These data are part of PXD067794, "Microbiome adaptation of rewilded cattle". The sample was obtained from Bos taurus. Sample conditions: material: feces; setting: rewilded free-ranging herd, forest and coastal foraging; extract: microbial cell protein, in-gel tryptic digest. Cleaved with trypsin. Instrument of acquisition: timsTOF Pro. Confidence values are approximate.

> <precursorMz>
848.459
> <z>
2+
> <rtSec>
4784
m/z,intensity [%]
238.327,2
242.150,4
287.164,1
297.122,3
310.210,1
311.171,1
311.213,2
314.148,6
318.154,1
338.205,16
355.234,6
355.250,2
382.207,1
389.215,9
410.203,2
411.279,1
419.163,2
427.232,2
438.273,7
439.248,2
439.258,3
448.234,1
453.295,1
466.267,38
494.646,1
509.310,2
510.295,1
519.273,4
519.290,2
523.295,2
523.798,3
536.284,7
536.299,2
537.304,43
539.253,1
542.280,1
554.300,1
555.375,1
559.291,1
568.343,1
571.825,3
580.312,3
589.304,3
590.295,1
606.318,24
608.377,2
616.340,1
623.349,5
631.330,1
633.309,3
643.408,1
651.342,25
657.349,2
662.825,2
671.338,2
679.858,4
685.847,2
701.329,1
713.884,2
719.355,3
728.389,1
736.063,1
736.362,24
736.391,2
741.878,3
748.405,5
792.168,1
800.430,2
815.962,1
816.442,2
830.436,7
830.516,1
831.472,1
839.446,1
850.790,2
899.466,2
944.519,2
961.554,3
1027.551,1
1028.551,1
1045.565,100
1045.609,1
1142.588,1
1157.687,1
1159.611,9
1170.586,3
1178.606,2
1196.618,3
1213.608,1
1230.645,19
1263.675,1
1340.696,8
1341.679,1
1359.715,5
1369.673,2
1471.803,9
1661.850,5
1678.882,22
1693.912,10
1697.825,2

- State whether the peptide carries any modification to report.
  Yep: cyclisation to pyroglutamate on the N-terminus.

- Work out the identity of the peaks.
  y4 (389.215), y5 (536.284), y7 (736.362), y10 (1045.565), y10²⁺ (523.295), y11 (1159.611), y11²⁺ (580.312), y12 (1230.645), y13²⁺ (679.858), y14 (1471.803), y14²⁺ (736.391), b3 (338.205), b4 (466.267), b5 (537.304), b6 (651.342), b7 (748.405), y6-NH3 (590.295), y10-H2O (1027.551), y10-NH3 (1028.551), y11-NH3 (1142.588), y12-NH3 (1213.608), y13-H2O (1340.696), y13-NH3 (1341.679), y13-NH3²⁺ (671.338), b5-H2O (519.290), b8-NH3 (830.436), a3 (310.210), a4 (438.273), a5 (509.310), a6 (623.349), p-H2O²⁺ (839.446), LQ internal (242.150), NPV internal (311.171), QAN internal (314.148), LLQ internal (355.234), ANPV internal (382.207), LQAN internal (427.232), PVLE internal (439.258), PVLEA internal (510.295), y10²⁺+i (523.798)

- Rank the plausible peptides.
  (pyro)-QLLQANPVLEAFGNAK - very high, 99%

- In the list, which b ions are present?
  b3, b4, b5, b6 and b7.

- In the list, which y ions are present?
  y4, y5, y7, y10, y11, y12, y13 and y14.